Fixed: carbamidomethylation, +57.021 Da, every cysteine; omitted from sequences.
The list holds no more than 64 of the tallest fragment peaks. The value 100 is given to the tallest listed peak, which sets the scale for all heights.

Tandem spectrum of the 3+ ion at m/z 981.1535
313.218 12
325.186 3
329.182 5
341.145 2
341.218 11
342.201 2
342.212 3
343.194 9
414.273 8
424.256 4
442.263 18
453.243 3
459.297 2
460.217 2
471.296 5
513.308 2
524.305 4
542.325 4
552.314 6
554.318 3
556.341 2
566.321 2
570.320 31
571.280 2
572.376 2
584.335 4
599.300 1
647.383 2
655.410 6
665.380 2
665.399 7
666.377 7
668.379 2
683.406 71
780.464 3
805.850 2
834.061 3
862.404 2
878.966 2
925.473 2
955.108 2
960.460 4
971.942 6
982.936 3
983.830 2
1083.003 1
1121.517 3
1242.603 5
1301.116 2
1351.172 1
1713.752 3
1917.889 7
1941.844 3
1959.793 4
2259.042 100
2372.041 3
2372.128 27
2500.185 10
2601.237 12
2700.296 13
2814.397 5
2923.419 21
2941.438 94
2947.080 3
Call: AGIVTQLPNEFGVCNVTDTGANPDAKPR
Assignment confidence: good
Competing matches: nothing close
Mods: only the fixed ones
Elemental formula: C125H201N37O43S
Calculated monoisotopic mass: 2940.4400 Da
Intensity explained: 80%
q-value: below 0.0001
Precursor neutral mass: 2940.439 Da
Residues whose order the peaks leave open: A1-I3, N9-V16, D18-T19, G20-N22, P23-D24, A25-R28
Peak identities: y4+ at 471.296; y6++ at 342.201; y9+ at 925.473; y11++ at 571.280; y12+ at 1242.603; y22+ at 2372.128; y23+ at 2500.185; y24+ at 2601.237; y24++ at 1301.116; y25+ at 2700.296; b4+ at 341.218; b5+ at 442.263; b6+ at 570.320; b7+ at 683.406; b8+ at 780.464; b22+ at 2259.042; y6-H2O+ at 665.380; y21-NH3++ at 1121.517; b5-H2O+ at 424.256; b6-H2O+ at 552.314; b7-H2O+ at 665.399; b7-NH3+ at 666.377; a5+ at 414.273; a6+ at 542.325; a7+ at 655.410; p+ at 2941.438; internal-LPN at 325.186; internal-VTQ at 329.182; internal-PNE at 341.145; internal-TQL at 343.194; internal-QLPN at 453.243

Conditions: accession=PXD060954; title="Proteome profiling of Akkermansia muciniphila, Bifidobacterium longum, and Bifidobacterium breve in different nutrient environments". In terms of species, the sample is from Akkermansia muciniphila ATCC BAA-835. Sample details: strain: ATCC BAA-835; treatment: monoculture; medium: BHI base medium; material: cell pellet; time: 24 h. Proteins were digested with trypsin. Instrument used: timsTOF Pro.